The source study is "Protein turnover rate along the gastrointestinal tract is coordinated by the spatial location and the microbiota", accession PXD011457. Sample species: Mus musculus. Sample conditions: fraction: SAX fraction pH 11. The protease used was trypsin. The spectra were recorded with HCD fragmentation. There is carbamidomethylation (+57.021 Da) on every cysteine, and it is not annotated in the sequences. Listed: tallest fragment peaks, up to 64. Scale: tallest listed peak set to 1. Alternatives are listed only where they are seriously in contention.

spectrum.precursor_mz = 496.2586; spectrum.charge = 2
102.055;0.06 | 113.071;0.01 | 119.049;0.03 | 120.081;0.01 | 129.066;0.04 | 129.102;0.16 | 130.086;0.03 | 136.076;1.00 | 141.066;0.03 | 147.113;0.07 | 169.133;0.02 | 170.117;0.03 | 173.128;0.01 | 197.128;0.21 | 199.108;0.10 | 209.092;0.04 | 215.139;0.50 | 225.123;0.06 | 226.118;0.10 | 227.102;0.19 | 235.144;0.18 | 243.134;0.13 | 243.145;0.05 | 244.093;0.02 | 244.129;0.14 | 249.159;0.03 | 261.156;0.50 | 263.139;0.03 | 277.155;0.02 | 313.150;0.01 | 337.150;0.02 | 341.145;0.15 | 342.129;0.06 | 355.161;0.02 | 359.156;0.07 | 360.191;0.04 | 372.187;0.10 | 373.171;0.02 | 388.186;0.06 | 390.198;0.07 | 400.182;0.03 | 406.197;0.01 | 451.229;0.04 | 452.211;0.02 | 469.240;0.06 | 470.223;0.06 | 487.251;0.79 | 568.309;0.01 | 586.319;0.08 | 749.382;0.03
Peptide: ELYVPENK (0.99)
Molecular formula: C45H70N10O15
Error: +0.4 ppm
Explained intensity: 90%
Backbone bonds with an ion: 6 of 7
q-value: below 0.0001
Source protein: Bifunctional 3'-phosphoadenosine 5'-phosphosulfate synthase 1 (Papss1, Q60967)
Location: 236-243
Organism: Mus musculus
Observed mass: 990.503 Da
Residues whose order the peaks leave open: E1-L2
Assignments: {"a1": 102.055, "y1-H2O": 129.102, "y1-NH3": 130.086, "imm(Y)": 136.076, "y1": 147.113, "int. VP-CO": 169.133, "int. VP": 197.128, "int. PE-CO": 199.108, "int. PE-H2O": 209.092, "a2": 215.139, "b2-H2O": 225.123, "int. PE": 227.102, "int. YV-CO": 235.144, "b2": 243.134, "y2-H2O": 243.145, "int. EN": 244.093, "y4²⁺": 244.129, "int. LY-CO": 249.159, "y2": 261.156, "int. YV": 263.139, "int. LY": 277.155, "int. PEN": 341.145, "int. YVP": 360.191, "y3-H2O": 372.187, "y3-NH3": 373.171, "b3-H2O": 388.186, "y3": 390.198, "b3": 406.197, "y4-H2O": 469.240, "y4-NH3": 470.223, "y4": 487.251, "y5-H2O": 568.309, "y5": 586.319, "y6": 749.382}